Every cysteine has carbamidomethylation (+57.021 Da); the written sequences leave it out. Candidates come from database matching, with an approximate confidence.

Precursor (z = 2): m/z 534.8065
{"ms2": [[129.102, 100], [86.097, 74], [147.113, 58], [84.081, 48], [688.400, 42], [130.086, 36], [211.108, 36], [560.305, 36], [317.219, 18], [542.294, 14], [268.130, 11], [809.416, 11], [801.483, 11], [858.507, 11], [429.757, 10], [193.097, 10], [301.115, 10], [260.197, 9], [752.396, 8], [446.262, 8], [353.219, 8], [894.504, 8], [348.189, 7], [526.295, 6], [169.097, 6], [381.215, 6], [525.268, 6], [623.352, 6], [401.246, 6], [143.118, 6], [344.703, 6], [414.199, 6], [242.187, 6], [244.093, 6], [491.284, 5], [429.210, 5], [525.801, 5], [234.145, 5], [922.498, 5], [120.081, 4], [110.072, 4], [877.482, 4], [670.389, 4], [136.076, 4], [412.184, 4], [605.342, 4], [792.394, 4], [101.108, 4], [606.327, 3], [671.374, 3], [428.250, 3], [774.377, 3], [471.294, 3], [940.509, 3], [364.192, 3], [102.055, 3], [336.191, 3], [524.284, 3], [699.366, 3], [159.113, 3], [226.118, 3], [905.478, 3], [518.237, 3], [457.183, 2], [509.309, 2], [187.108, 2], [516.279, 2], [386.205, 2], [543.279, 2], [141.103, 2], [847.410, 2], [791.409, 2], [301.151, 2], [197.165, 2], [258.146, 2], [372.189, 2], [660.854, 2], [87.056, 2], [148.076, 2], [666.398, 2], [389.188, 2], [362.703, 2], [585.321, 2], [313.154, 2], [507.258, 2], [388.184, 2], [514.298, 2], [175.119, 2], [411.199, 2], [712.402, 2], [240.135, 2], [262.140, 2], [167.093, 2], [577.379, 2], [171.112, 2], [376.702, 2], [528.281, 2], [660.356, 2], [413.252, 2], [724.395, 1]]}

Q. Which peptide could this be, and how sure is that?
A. KIS[Phospho]RMLIK
How sure: firm

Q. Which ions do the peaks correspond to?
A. 147.113: y(1), 260.197: y(2), 940.509: y(7), 242.187: b(2), 809.416: b(6), 922.498: b(7), 129.102: y(1)-18, 130.086: y(1)-17, 791.409: b(6)-18, 792.394: b(6)-17, 905.478: b(7)-17, 101.108: a(1), 894.504: a(7), 525.801: parent-18(2+), 526.295: parent-17(2+), 84.081: imm(K-17), 86.097: imm(L/I)

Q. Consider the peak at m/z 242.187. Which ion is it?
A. That's b(2) at m/z 242.187, in other words the first 2 residues (KI), charge 1+.

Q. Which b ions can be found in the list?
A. b2, b6 and b7.

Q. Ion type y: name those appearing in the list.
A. y1, y2 and y7.